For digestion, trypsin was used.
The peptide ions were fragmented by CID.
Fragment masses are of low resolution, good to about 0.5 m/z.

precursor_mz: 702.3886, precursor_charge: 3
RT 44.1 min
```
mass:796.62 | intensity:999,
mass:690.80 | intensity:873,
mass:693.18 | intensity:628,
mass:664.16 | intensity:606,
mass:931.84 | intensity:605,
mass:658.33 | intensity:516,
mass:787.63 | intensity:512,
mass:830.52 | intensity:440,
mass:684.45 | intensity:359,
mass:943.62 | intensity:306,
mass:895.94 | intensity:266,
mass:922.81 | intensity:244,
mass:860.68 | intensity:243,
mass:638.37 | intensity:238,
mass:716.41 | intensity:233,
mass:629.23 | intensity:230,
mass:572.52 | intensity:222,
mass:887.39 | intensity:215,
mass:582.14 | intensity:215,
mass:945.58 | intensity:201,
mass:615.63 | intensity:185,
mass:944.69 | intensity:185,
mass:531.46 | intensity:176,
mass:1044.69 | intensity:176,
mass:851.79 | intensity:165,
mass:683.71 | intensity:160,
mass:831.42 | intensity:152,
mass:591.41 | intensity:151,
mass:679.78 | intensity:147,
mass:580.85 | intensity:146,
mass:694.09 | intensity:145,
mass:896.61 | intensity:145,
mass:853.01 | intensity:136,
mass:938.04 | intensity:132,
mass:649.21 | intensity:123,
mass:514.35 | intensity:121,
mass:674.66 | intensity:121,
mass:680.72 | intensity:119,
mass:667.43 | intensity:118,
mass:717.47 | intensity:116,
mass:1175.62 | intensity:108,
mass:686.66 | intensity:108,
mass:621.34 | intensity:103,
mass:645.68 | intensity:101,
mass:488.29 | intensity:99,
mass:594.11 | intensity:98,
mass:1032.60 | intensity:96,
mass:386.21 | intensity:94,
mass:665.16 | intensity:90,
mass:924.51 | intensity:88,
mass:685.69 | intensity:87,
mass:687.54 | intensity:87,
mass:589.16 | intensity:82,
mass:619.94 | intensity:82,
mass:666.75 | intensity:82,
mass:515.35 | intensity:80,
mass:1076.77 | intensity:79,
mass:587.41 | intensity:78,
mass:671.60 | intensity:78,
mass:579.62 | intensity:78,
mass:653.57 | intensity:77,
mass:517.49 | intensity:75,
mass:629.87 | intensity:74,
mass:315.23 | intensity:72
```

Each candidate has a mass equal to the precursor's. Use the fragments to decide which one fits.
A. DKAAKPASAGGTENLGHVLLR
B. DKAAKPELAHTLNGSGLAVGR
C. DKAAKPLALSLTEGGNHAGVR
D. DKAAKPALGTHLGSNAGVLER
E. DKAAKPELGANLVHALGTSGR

Answer: B, DKAAKPELAHTLNGSGLAVGR.

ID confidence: almost certain
Fragment annotation: b3 = 315.23, b4 = 386.21, b5 = 514.35, b10++ or y16+++ = 531.46, y6 = 572.52, b11++ = 582.14, y12++ = 591.41, b12++ = 638.37, y20+++ = 664.16, y14++ = 683.71, b13-H2O++ = 686.66, y8 = 716.41, y8 isotope = 717.47, y16++ = 796.62, y9 = 830.52, y9 isotope = 831.42, y17++ = 860.68, y18++ = 895.94, b9 = 924.51, y19++ = 931.84, y10 = 943.62, y10 isotope = 944.69, y11 = 1044.69